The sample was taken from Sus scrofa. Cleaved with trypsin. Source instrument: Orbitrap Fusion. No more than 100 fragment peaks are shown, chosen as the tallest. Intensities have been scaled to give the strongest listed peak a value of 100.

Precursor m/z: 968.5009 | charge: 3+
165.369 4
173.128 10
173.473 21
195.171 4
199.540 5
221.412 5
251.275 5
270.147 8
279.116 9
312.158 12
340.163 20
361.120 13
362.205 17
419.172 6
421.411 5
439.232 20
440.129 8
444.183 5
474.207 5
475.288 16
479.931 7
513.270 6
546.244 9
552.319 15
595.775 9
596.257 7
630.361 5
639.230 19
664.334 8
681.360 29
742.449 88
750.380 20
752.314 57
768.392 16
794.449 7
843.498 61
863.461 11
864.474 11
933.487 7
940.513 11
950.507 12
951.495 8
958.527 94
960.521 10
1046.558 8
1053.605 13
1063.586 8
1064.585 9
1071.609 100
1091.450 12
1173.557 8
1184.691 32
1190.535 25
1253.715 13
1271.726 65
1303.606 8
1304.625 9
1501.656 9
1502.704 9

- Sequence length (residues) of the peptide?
  27 residues in total.

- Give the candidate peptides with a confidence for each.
  FMC(cm)AQLPNQVLESISIIDTPGILSGAK
Conf.: confident
Next best: n/a

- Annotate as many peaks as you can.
  m/z 279.116: b2
m/z 340.163: int(PNQ)
m/z 361.120: int(C(cm)AQ)
m/z 362.205: y4
m/z 439.232: int(PNQV)
m/z 440.129: b3
m/z 474.207: int(C(cm)AQL)
m/z 475.288: y5
m/z 552.319: int(PNQVL)
m/z 639.230: b5
m/z 681.360: int(PNQVLE)
m/z 742.449: y8
m/z 752.314: b6
m/z 843.498: y9
m/z 940.513: y10-H2O
m/z 958.527: y10
m/z 1053.605: y11-H2O
m/z 1071.609: y11
m/z 1184.691: y12
m/z 1190.535: b10
m/z 1253.715: y13-H2O
m/z 1271.726: y13
m/z 1303.606: b11

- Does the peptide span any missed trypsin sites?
  No.

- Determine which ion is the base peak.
  The signal at m/z 1071.609 is annotated y11: the last 11 residues (IDTPGILSGAK), charge 1+.

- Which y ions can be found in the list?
  y4, y5, y8, y9, y10, y11, y12 and y13.